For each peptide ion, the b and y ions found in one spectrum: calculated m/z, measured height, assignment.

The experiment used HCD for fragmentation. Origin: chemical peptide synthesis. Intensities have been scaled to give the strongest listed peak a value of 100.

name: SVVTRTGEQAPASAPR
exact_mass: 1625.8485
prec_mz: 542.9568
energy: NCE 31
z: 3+
mz_values: [175.12, 187.11, 272.17, 286.18, 299.67, 335.19, 343.21, 430.24, 479.75, 501.28, 515.27, 543.32, 598.33, 620.82, 669.37, 671.35, 720.88, 797.43, 830.44, 958.50, 1029.53]
intensity_values: [1, 30, 2, 3, 54, 3, 3, 18, 4, 17, 4, 3, 86, 3, 8, 26, 100, 1, 8, 7, 12]
ann: ["y(1)", "b(2)", "y(2)", "b(3)", "y(6)++", "y(7)++", "y(3)", "y(4)", "b(9)++", "y(5)", "b(10)++", "b(5)", "y(6)", "y(12)++", "y(7)", "y(13)++", "y(14)++", "y(8)", "b(8)", "b(9)", "b(10)"]

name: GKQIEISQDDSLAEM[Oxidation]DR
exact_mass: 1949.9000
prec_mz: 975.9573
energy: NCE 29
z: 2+
mz_values: [175.12, 186.12, 314.18, 427.27, 437.18, 556.31, 566.22, 637.26, 669.39, 750.35, 756.43, 837.38, 883.40, 952.40, 999.51, 1067.43, 1195.49, 1282.52, 1395.61, 1524.65, 1637.73]
intensity_values: [21, 33, 42, 33, 12, 38, 19, 19, 41, 7, 10, 24, 5, 23, 14, 24, 21, 100, 43, 42, 19]
ann: ["y(1)", "b(2)", "b(3)", "b(4)", "y(3)", "b(5)", "y(4)", "y(5)", "b(6)", "y(6)", "b(7)", "y(7)", "y(15)++", "y(8)", "b(9)", "y(9)", "y(10)", "y(11)", "y(12)", "y(13)", "y(14)"]

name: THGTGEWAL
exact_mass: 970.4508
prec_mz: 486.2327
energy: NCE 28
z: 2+
mz_values: [132.10, 203.14, 239.11, 292.13, 296.14, 385.17, 389.22, 397.18, 420.69, 454.20, 583.25, 769.33, 840.36]
intensity_values: [66, 41, 12, 1, 4, 18, 3, 4, 11, 4, 67, 100, 69]
ann: ["y(1)", "y(2)", "b(2)", "b(6)++", "b(3)", "b(7)++", "y(3)", "b(4)", "b(8)++", "b(5)", "b(6)", "b(7)", "b(8)"]

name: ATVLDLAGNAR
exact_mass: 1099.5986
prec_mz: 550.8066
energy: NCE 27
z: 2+
mz_values: [173.09, 175.12, 246.16, 272.16, 360.20, 385.24, 415.23, 417.22, 464.76, 488.26, 500.27, 601.34, 613.36, 684.39, 716.37, 829.45, 928.52]
intensity_values: [15, 2, 2, 22, 4, 9, 3, 46, 5, 55, 9, 40, 4, 2, 100, 73, 19]
ann: ["b(2)", "y(1)", "y(2)", "b(3)", "y(3)", "b(4)", "y(8)++", "y(4)", "y(9)++", "y(5)", "b(5)", "y(6)", "b(6)", "b(7)", "y(7)", "y(8)", "y(9)"]

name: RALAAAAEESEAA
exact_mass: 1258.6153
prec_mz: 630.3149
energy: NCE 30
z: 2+
mz_values: [161.09, 313.19, 377.71, 412.27, 442.24, 483.30, 485.75, 550.27, 554.34, 585.79, 625.38, 754.42, 883.46, 970.50, 1099.54]
intensity_values: [81, 18, 26, 13, 52, 21, 35, 17, 43, 14, 76, 100, 83, 38, 90]
ann: ["y(2)", "b(7)++", "b(8)++", "b(4)", "b(9)++", "b(5)", "b(10)++", "b(11)++", "b(6)", "b(12)++", "b(7)", "b(8)", "b(9)", "b(10)", "b(11)"]

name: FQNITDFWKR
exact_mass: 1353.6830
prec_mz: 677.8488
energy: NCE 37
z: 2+
mz_values: [175.12, 276.13, 303.21, 390.18, 426.72, 483.26, 489.29, 636.36, 751.39, 852.44, 965.52, 1079.56, 1207.62]
intensity_values: [50, 79, 10, 39, 4, 2, 13, 81, 31, 100, 39, 97, 2]
ann: ["y(1)", "b(2)", "y(2)", "b(3)", "y(6)++", "y(7)++", "y(3)", "y(4)", "y(5)", "y(6)", "y(7)", "y(8)", "y(9)"]